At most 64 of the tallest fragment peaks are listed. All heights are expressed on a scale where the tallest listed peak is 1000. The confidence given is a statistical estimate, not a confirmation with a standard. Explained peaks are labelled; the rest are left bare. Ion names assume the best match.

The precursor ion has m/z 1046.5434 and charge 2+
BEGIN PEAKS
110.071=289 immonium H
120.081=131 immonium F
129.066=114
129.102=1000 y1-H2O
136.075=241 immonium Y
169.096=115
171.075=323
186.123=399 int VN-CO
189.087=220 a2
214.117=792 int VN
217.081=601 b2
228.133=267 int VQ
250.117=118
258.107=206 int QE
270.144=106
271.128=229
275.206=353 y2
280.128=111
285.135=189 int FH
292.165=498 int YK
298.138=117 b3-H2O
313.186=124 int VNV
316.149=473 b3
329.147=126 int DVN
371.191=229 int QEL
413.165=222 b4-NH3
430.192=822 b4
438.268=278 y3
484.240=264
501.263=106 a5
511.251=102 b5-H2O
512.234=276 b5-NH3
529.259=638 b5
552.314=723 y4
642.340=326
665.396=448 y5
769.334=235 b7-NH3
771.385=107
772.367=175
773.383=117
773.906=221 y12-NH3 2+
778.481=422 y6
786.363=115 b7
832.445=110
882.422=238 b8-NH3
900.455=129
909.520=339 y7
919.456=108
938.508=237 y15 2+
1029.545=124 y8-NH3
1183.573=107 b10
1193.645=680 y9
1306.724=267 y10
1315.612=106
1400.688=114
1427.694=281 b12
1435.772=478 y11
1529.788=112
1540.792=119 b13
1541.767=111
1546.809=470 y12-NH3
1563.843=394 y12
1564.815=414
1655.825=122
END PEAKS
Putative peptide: TDVNVQELFHMLLNYKK (prob. 0.99)
Formula: C95H150N24O27S
Calculated monoisotopic mass: 2091.0823 Da
Backbone bonds with an ion: 13 of 16
Residues whose order the peaks leave open: T1-D2, F9-H10

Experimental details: The biological material was derived from Homo sapiens. The protease here was trypsin. Dissociation method: HCD.